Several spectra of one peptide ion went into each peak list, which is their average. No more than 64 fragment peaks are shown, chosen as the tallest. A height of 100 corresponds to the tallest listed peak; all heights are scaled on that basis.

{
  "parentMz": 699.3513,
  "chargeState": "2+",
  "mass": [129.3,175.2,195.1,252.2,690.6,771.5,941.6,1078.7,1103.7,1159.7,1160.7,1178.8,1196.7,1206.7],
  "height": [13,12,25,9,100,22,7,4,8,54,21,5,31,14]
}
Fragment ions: {"y1 +R": 175.2, "y12": 1159.7, "b11-NH3": 1078.7, "b13-NH3": 1206.7, "parent-H2O 2+": 690.6, "y12 13C": 1160.7}
Top hit: HTGPGLLSM(ox)ANAGR
Conf.: 60%

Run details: Sample organism: Zea mays. MS2 fragmentation method: HCD. Fragments were measured at unit resolution, so match them within 0.5 m/z.